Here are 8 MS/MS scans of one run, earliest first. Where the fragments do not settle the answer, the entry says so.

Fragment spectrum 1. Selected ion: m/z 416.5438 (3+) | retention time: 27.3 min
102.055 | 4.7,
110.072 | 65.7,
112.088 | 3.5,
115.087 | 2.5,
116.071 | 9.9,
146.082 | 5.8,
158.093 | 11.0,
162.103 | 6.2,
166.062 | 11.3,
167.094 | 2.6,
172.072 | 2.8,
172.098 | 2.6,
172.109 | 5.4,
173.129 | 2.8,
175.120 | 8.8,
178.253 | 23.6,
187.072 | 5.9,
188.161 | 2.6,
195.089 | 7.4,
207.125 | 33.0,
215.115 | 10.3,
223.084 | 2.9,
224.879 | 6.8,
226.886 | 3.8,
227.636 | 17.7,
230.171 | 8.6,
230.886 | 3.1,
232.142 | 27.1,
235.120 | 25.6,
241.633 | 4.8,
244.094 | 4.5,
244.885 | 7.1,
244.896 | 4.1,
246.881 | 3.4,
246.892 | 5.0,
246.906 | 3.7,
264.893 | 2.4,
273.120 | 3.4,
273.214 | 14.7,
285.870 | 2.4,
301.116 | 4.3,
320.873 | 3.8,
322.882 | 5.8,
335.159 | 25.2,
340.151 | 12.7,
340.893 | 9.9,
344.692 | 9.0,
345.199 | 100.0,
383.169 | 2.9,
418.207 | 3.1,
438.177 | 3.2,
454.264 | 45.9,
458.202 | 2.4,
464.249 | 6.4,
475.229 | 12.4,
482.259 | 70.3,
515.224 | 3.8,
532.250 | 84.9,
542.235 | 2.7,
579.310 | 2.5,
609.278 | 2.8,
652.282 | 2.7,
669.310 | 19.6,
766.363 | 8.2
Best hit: [+229.1629]-DHPHGGGEGR 99%
Share of listed intensity explained: 75% | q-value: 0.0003 | Protein match: Large ribosomal subunit protein uL2 (rplB, B8G1W9)
Fragment assignments: 345.199 = b1, 532.250 = y6, 482.259 = b2, 110.072 = H immonium, 454.264 = a2, 207.125 = internal HP-CO, 232.142 = y2, 235.120 = internal HP, 335.159 = y7 2+, 669.310 = y7, 475.229 = y5, 158.093 = y1-NH3, 215.115 = y2-NH3, 175.120 = y1, 230.171 = cleaved tag, 766.363 = y8, 195.089 = internal HG, 464.249 = b2-H2O, 187.072 = internal GE, 241.633 = b2 2+, 102.055 = E immonium, 244.094 = internal GGE, 301.116 = internal GGGE, 515.224 = y6-NH3, 112.088 = R-NH3 immonium, 418.207 = y4, 172.072 = internal GGG, 652.282 = y7-NH3, 167.094 = internal HG-CO, 579.310 = b3, 458.202 = y5-NH3

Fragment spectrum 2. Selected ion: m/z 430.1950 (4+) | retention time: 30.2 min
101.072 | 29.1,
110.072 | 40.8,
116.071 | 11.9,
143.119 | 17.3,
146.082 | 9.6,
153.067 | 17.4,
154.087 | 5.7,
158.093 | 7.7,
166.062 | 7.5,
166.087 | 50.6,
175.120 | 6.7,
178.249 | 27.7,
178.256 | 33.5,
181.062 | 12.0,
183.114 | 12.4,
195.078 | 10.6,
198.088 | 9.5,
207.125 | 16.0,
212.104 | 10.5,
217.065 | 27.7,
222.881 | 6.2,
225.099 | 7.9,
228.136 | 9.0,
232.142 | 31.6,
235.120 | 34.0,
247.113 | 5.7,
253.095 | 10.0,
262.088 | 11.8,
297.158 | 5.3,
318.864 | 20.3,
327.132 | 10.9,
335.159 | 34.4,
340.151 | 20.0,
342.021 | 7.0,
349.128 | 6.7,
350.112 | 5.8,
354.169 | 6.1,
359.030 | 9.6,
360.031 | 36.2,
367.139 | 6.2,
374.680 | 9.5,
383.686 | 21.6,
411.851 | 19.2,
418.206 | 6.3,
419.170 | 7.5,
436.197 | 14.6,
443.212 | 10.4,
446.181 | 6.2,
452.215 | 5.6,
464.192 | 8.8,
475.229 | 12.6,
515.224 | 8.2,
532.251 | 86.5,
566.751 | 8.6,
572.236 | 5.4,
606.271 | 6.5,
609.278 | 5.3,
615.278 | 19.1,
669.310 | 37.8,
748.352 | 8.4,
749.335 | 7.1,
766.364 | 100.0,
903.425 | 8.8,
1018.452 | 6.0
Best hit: GAVM[+15.9949]NPNDHPHGGGEGR 98%
Share of listed intensity explained: 62% | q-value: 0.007 | Protein match: Large ribosomal subunit protein uL2 (rplB, B8G1W9)
Fragment assignments: 766.364 = y8, 532.251 = y6, 110.072 = H immonium, 669.310 = y7, 335.159 = y7 2+, 235.120 = internal HP, 232.142 = y2, 101.072 = a2, 383.686 = y8 2+, 340.151 = y10 3+, 615.278 = y12 2+, 207.125 = internal HP-CO, 475.229 = y5, 262.088 = internal M[+15.9949]N, 327.132 = internal PND, 212.104 = internal NP, 443.212 = y9-H2O 2+, 253.095 = internal DH, 374.680 = y8-H2O 2+, 228.136 = b3, 464.192 = internal PNDH, 903.425 = y9, 566.751 = y11 2+, 748.352 = y8-H2O, 515.224 = b16 3+, 225.099 = internal DH-CO, 158.093 = y1-NH3, 749.335 = y8-NH3, 175.120 = y1, 606.271 = y12-H2O 2+, 418.206 = y4, 367.139 = internal NDH, 1018.452 = y10, 247.113 = internal VM[+15.9949], 452.215 = y9 2+

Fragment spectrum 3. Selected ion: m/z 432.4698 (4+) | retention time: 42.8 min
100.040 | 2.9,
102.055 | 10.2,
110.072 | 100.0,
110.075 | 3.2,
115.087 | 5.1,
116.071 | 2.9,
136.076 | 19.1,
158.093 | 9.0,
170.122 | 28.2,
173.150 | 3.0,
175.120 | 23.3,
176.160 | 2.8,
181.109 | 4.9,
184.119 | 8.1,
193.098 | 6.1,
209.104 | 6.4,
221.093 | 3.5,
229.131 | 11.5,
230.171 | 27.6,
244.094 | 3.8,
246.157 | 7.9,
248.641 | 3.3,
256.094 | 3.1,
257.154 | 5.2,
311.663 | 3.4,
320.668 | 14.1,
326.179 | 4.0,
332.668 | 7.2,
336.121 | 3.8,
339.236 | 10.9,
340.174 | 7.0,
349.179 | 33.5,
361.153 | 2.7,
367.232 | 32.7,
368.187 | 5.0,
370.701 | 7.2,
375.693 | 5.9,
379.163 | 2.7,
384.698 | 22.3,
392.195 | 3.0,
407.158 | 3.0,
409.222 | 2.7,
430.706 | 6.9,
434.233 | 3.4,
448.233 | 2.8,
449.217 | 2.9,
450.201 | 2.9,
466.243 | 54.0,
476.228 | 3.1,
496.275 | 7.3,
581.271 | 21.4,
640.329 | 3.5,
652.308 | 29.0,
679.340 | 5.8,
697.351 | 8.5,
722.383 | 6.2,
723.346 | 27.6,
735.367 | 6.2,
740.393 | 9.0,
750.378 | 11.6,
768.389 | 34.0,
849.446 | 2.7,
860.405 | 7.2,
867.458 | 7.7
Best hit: none found

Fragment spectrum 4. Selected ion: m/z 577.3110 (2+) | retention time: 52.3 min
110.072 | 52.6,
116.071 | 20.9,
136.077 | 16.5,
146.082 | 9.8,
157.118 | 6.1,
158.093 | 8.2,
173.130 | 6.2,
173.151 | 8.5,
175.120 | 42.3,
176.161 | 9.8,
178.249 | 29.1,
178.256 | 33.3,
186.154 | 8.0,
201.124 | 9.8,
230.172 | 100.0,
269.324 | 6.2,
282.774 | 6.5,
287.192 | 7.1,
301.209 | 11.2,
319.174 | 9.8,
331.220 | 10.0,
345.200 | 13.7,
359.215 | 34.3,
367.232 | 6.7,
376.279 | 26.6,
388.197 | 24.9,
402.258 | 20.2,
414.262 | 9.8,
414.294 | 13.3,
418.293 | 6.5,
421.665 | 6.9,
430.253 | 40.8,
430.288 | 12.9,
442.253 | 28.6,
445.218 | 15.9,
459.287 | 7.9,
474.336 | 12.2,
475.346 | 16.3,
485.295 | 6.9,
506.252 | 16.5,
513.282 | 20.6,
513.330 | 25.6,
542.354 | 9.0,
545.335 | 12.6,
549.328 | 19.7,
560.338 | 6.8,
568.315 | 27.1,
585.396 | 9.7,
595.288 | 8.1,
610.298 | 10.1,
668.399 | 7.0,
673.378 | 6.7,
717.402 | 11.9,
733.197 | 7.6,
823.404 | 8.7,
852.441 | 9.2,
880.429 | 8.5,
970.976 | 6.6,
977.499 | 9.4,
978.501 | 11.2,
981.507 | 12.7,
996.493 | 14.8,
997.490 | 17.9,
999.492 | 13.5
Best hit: [+229.1629]-TVETGM[+31.9898]VR 40%
Fragment assignments: 230.172 = cleaved tag, 175.120 = y1, 430.288 = b2, 717.402 = b5, 331.220 = b1, 852.441 = a6, 823.404 = y7, 880.429 = b6, 158.093 = y1-NH3, 595.288 = y5

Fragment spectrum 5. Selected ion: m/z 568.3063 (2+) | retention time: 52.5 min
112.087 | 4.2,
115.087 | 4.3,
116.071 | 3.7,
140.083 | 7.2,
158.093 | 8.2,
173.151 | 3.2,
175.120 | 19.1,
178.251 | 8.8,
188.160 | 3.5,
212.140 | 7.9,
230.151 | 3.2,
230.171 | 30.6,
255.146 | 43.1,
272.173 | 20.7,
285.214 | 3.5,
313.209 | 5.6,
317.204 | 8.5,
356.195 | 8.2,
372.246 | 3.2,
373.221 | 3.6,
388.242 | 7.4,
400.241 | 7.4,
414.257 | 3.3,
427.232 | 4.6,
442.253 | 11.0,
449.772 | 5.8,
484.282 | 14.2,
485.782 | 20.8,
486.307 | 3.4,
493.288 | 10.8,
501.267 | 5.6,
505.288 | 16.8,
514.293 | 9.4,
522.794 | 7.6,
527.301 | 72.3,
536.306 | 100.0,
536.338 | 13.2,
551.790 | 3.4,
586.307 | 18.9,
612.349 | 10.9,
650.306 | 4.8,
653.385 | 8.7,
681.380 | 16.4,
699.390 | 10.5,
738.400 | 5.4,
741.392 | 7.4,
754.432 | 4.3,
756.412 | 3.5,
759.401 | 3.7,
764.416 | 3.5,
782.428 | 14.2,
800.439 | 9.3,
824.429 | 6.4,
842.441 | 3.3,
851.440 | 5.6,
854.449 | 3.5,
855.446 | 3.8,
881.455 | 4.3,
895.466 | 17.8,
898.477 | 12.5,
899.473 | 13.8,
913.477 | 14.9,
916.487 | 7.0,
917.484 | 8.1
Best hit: [+229.1629]-M[+31.9898]EQLTPR 90%
Share of listed intensity explained: 20% | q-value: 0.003 | Protein match: ATP-dependent protease ATPase subunit HslU (hslU, B8FRG8)
Fragment assignments: 255.146 = y2-NH3, 230.171 = cleaved tag, 272.173 = y2, 175.120 = y1, 356.195 = y3-NH3, 158.093 = y1-NH3, 650.306 = b3, 112.087 = R-NH3 immonium, 373.221 = y3, 486.307 = y4

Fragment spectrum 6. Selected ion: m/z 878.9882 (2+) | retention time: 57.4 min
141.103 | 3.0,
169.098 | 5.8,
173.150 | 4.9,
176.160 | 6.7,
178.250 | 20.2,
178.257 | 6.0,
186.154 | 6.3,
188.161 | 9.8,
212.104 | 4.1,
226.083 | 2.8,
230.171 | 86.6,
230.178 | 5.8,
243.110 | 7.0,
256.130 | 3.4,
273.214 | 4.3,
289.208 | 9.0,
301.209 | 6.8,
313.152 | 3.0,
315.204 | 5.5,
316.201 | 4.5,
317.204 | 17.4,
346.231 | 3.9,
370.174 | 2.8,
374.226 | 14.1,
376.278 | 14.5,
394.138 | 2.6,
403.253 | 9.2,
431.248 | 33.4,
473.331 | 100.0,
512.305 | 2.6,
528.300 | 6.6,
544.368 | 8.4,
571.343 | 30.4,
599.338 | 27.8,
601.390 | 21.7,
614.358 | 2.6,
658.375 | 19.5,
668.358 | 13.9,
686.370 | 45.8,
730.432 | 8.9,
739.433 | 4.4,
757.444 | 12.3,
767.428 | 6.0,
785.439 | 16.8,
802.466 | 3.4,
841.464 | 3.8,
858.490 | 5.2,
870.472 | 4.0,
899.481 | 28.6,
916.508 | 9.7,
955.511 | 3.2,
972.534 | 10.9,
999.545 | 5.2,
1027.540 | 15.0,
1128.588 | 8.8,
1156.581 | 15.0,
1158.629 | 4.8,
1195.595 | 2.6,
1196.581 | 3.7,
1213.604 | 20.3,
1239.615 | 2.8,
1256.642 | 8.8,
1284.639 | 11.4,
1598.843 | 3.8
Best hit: [+229.1629]-SGGPASVNQEGAPK[+229.1629] 99%
Share of listed intensity explained: 85% | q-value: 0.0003 | Protein match: GMP synthase [glutamine-hydrolyzing] (guaA, B8FNW7)
Fragment assignments: 473.331 = y2, 230.171 = cleaved tag, 686.370 = b6, 431.248 = b3, 571.343 = a5, 899.481 = b8, 599.338 = b5, 601.390 = y4, 1213.604 = b11, 658.375 = a6, 317.204 = b1, 785.439 = b7, 1156.581 = b10, 1027.540 = b9, 376.278 = y1, 374.226 = b2, 668.358 = b6-H2O, 757.444 = a7, 1284.639 = b12, 972.534 = y7, 403.253 = a3, 289.208 = a1, 730.432 = y5, 1128.588 = a10, 1256.642 = a12, 544.368 = y3, 243.110 = internal NQ, 528.300 = b4, 767.428 = b7-H2O, 169.098 = internal PA, 858.490 = y6, 999.545 = a9, 1158.629 = y9, 212.104 = internal GGP, 870.472 = prec-NH3 2+, 346.231 = a2, 841.464 = y6-NH3, 1196.581 = b11-NH3, 256.130 = internal PAS, 955.511 = y7-NH3, 313.152 = internal GPAS, 141.103 = internal PA-CO, 1195.595 = b11-H2O

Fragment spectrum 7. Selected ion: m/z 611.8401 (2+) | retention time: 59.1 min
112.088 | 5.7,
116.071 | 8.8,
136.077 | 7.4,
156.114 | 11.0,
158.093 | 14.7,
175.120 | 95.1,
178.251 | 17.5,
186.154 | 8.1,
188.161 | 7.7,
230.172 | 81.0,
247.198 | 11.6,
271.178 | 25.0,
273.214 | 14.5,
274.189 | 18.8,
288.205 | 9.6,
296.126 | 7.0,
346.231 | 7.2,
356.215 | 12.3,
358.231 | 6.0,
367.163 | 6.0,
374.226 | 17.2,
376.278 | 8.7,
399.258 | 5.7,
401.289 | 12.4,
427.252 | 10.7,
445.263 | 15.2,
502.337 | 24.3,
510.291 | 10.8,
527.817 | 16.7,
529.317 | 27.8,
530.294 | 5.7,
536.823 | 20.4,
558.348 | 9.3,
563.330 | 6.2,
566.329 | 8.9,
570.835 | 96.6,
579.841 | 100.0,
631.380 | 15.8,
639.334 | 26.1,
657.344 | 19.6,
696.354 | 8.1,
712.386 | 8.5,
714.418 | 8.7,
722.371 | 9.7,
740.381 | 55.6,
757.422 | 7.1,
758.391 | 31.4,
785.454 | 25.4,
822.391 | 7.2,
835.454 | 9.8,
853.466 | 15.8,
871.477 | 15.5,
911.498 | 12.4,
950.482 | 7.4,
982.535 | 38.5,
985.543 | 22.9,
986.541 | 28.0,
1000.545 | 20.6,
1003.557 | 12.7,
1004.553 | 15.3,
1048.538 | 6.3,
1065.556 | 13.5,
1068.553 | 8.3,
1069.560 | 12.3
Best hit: [+229.1629]-QAM[+31.9898]ETIIR 90%
Share of listed intensity explained: 24% | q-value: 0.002 | Protein match: Mycofactocin maturase MftC (Dhaf_3352, B8G2M0)
Fragment assignments: 175.120 = y1, 230.172 = cleaved tag, 271.178 = y2-NH3, 502.337 = y4, 631.380 = y5, 158.093 = y1-NH3, 401.289 = y3, 288.205 = y2, 822.391 = b5, 358.231 = b1, 112.088 = R-NH3 immonium

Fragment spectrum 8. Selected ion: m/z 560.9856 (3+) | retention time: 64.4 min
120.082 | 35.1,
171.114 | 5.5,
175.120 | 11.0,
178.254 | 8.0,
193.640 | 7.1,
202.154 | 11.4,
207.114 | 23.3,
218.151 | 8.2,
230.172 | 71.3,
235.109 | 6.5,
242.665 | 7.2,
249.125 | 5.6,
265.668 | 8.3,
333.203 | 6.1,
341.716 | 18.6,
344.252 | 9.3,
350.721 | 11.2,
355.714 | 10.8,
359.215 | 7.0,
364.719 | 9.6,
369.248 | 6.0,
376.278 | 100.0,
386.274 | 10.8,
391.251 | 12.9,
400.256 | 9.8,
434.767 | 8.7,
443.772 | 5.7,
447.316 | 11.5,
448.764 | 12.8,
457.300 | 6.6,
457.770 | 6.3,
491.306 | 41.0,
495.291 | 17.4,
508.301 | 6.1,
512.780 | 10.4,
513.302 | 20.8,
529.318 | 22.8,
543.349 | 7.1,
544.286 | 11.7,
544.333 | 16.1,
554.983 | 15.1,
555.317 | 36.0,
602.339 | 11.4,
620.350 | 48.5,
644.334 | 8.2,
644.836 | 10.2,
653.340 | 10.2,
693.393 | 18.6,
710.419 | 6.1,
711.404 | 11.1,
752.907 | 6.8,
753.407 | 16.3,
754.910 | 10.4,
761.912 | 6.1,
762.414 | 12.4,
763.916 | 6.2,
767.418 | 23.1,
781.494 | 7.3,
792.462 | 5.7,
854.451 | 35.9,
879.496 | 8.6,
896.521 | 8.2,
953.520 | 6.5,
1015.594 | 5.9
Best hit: no reliable match

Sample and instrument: Organism(s): Desulfitobacterium hafniense DCB-2. Experimental condition: strain: DCB-2; material: cells; extract: OFF-Gel peptide fraction; fraction: 07. The proteins underwent trypsin digestion. Run on Orbitrap Fusion Lumos, fragmented with HCD.